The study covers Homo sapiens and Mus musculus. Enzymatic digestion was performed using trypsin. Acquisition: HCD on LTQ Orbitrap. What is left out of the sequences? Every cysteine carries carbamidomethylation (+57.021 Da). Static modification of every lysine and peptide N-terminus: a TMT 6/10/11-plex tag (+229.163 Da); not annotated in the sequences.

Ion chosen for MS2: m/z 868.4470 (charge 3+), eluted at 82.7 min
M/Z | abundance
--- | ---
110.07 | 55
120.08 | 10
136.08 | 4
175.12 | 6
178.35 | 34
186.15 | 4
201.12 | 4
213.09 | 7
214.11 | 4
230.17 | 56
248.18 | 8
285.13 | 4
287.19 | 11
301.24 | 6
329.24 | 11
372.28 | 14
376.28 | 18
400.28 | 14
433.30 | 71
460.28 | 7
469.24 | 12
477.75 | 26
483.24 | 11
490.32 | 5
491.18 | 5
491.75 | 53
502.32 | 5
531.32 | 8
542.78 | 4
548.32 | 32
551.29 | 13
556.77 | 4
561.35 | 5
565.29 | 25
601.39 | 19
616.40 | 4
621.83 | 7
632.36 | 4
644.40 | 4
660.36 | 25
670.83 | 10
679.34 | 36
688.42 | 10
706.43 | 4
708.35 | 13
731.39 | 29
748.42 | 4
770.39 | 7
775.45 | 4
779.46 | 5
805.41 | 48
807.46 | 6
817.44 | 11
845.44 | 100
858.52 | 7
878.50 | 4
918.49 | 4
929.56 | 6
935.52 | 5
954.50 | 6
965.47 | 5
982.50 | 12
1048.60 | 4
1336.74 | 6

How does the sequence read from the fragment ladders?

For the precursor at m/z 868.4470 in charge state 3+, the neutral mass is 2602.319 Da.

y-ion series, C-terminus onward, starting at 19.018 (water plus a proton):
y1 376.28: +357.26 = K(+229.16)
y2 433.30: +57.02 = G
y3 548.32: +115.02 = perhaps D
y4 708.35: +160.03 = C(+57.02)
y5 805.41: +97.06 = P
y6 918.49: +113.08 = L/I
Last y ion to MH+: 1684.84 = an unread stretch

Beginning at a proton (1.007), read the b ions from the N-terminus:
b1 329.24: +328.23 = V with the terminal +229.16
b2 460.28: +131.04 = M
b3 531.32: +71.04 = A
b4 660.36: +129.04 = E
b5 731.39: +71.03 = A
b6 845.44: +114.05 = N
b7 982.50: +137.06 = H

Given the precursor mass, the b ion at 982.50 and the y ion at 918.49 break bonds that are 703.34 apart: an unread stretch

That gives VMAEANH[703.34 Da]LPC[115.02 Da]GK; these steps do not settle the rest. L is written for L/I.

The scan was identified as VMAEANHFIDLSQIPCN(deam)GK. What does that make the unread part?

FIDLSQ accounts for the 703.34 gap (calc. 703.354).
N(deam) accounts for the 115.02 gap (calc. 115.027).
Calculated mass 2602.329 Da; observed 2602.319 Da.

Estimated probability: 99%
Interpreted peaks: 845.44 is b6 | 433.30 is y2 | 230.17 is cleaved tag | 110.07 is immonium H | 491.75 is b7 2+ | 805.41 is y5 | 679.34 is b10 2+ | 548.32 is y3 | 731.39 is b5 | 565.29 is b8 2+ | 660.36 is b4 | 376.28 is y1 | 708.35 is y4 | 982.50 is b7 | 329.24 is b1 | 483.24 is b7-NH3 2+ | 817.44 is a6 | 670.83 is b10-NH3 2+ | 120.08 is immonium F | 531.32 is b3 | 621.83 is b9 2+ | 770.39 is b12-H2O 2+ | 460.28 is b2 | 301.24 is a1 | 954.50 is a7 | 965.47 is b7-NH3 | 285.13 is internal HF | 632.36 is a4 | 918.49 is y6 | 556.77 is b8-NH3 2+ | 201.12 is internal LS